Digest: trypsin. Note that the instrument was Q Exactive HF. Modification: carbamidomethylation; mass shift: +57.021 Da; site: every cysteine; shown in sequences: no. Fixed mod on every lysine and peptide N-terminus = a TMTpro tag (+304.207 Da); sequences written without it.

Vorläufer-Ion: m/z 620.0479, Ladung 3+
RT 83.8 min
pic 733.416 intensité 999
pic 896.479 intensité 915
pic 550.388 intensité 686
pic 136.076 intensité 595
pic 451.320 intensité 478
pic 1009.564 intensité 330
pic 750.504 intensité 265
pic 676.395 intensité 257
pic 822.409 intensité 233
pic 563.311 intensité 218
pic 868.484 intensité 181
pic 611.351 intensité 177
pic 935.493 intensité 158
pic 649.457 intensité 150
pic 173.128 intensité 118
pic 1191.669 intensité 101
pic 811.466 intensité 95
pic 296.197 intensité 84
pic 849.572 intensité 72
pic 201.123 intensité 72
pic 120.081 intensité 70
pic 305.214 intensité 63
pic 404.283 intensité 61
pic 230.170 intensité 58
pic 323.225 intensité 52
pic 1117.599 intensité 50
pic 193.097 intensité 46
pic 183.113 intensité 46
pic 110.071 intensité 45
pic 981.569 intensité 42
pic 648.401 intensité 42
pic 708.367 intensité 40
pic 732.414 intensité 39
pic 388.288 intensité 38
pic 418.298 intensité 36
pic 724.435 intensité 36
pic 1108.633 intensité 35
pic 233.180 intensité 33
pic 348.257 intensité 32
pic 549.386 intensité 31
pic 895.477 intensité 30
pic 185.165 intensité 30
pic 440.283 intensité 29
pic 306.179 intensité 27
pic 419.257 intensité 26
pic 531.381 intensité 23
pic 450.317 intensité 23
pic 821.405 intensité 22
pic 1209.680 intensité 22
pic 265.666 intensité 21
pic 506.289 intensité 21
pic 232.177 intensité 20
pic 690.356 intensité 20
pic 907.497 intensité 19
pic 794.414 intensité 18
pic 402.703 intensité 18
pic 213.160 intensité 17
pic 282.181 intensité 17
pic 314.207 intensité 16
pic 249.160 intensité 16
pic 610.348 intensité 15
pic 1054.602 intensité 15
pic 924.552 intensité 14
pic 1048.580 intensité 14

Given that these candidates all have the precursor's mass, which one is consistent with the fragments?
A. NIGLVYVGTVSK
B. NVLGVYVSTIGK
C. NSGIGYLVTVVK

Best fit: C
Matching b and y ions: 2 for A, 2 for B and 14 for C.

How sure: 99%
Assigned peaks:
- Imm-Y, 136.076
- int(VT-CO), 173.128
- int(VT-H2O), 183.113
- int(LV-CO), 185.165
- int(VT), 201.123
- int(LV), 213.160
- int(LVT-H2O), 296.197
- cleaved tag, 305.214
- int(LVT), 314.207
- b1, 419.257
- y1, 451.320
- b2, 506.289
- y2, 550.388
- b3, 563.311
- a4, 648.401
- y3, 649.457
- b4, 676.395
- b5, 733.416
- y4, 750.504
- y5, 849.572
- a6, 868.484
- b6, 896.479
- a7, 981.569
- b7, 1009.564
- b8, 1108.633
- b9-H2O, 1191.669
- b9, 1209.680
Likely interfering peptide: VCGSNLLSICK [z=3] - y2 611.351, b4 708.367, y3 724.435, y4 811.466, b5 822.409, y5 924.552, b6 935.493, b7 1048.580